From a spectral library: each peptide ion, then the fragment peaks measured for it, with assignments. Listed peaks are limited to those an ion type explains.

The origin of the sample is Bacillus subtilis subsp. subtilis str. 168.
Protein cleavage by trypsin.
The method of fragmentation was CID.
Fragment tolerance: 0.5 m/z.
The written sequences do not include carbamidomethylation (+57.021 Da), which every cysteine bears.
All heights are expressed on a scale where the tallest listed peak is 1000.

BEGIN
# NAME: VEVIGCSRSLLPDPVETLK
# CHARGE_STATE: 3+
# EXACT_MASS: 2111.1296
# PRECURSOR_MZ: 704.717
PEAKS
229.2 <60> = b2, 328.2 <73> = b3, 449.8 <459> = y8(2+)
495.0 <54> = b9(2+), 506.5 <84> = y9(2+), 542.4 <104> = b10-H2O(2+)
551.5 <328> = b10(2+), 571.4 <72> = y5-H2O, 599.0 <87> = b11-H2O(2+)
608.0 <628> = b11(2+), 629.0 <63> = y17(3+), 686.4 <197> = y6
687.5 <63> = y6 13C, 808.2 <118> = y14(2+), 836.7 <677> = y15(2+)
893.3 <474> = y16(2+), 898.5 <1000> = y8, 899.5 <324> = y8 13C
942.8 <546> = y17(2+), 988.6 <55> = b9, 1011.6 <153> = y9
1101.6 <125> = b10, 1193.6 <165> = y11-H2O, 1194.7 <97> = y11-H2O 13C
1214.7 <197> = b11, 1215.8 <138> = b11 13C
END
Est. probability: 0.99

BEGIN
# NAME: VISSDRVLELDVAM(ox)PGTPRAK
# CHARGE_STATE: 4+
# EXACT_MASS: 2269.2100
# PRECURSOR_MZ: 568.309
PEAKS
580.0 <28> = y11(2+), 636.5 <24> = y12(2+), 657.9 <26> = y18(3+)
687.0 <1000> = y19(3+), 701.0 <37> = y13(2+), 724.6 <75> = y20(3+)
END
Est. probability: 0.98